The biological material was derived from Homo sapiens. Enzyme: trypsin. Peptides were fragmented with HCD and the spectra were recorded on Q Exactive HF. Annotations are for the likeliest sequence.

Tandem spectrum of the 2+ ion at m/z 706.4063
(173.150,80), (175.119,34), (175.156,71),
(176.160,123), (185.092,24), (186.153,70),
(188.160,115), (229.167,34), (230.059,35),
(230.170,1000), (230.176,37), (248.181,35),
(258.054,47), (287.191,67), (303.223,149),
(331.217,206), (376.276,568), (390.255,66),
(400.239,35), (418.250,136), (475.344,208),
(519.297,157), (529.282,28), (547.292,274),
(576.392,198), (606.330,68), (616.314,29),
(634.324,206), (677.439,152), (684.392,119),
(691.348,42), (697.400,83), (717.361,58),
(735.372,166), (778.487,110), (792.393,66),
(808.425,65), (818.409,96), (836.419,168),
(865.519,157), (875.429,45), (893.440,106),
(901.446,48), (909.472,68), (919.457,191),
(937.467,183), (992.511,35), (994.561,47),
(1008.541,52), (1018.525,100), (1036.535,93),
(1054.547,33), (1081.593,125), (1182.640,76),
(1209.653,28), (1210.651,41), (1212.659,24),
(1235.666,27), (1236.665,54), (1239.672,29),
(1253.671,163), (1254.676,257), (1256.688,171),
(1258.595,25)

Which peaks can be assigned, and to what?
| m/z | ion |
|---|---|
| 376.276 | y_1+ +K(tmt) |
| 475.344 | y_2+ +V |
| 576.392 | y_3+ +T |
| 677.439 | y_4+ +T |
| 778.487 | y_5+ +T |
| 865.519 | y_6+ +S |
| 994.561 | y_7+ +E |
| 1081.593 | y_8+ +S |
| 331.217 | b_1+ +(tmt)-T |
| 418.250 | b_2+ +S |
| 547.292 | b_3+ +E |
| 634.324 | b_4+ +S |
| 735.372 | b_5+ +T |
| 836.419 | b_6+ +T |
| 937.467 | b_7+ +T |
| 1036.535 | b_8+ +V |
| 400.239 | b_2-H2O+ |
| 529.282 | b_3-H2O+ |
| 616.314 | b_4-H2O+ |
| 717.361 | b_5-H2O+ |
| 818.409 | b_6-H2O+ |
| 919.457 | b_7-H2O+ |
| 1018.525 | b_8-H2O+ |
| 303.223 | a_1+ |
| 390.255 | a_2+ |
| 519.297 | a_3+ |
| 606.330 | a_4+ |
| 808.425 | a_6+ |
| 909.472 | a_7+ |
| 1008.541 | a_8+ |
| 697.400 | precursor-H2O++ |
| 230.170 | tag ion |

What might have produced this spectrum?
  (tmt)-TSESTTTVK(tmt) (confidence 0.99)

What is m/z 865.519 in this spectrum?
m/z: 865.519 | Ion: y_6+ | Description: the last 6 residues (STTTVK), charge 1+

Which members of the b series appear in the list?
b1, b2, b3, b4, b5, b6, b7 and b8.

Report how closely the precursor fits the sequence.
The calculated m/z comes out at 706.4059, for an error of +0.6 ppm.